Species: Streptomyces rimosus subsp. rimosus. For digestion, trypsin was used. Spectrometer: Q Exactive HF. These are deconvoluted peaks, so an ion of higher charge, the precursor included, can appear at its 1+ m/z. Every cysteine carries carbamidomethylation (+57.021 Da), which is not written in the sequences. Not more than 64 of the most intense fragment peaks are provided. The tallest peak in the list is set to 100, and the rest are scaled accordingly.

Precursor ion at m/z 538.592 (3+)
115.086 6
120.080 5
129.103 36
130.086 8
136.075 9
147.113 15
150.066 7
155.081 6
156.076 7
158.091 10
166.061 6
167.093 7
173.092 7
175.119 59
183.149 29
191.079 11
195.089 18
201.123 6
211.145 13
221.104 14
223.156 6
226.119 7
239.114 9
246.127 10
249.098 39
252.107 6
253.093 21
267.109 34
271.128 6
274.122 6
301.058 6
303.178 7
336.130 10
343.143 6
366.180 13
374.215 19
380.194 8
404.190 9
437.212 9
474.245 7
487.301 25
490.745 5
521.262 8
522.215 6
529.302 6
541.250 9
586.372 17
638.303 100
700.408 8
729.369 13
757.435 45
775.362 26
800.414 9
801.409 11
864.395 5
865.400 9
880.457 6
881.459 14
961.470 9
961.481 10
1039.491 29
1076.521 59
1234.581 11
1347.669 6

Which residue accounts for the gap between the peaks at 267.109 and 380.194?
Between the peaks lies a gap of 113.085, matching leucine or isoleucine (L/I), for which the residue mass is 113.084.

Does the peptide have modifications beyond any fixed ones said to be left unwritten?
None.

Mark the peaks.
y1-NH3 158.091
y1 175.119
a2 239.114
b2-H2O 249.098
b2 267.109
y4^2+ 271.128
b3 380.194
y3 404.190
b4-H2O 522.215
y4 541.250
y5 638.303
y6 775.362
y8 961.470
y10 1234.581
y11 1347.669

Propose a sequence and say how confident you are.
EHICLSVHPHNDR (prob. 99%)

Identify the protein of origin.
2-isopropylmalate synthase (leuA3, A0ABY3Z7C7), residues 265 to 277.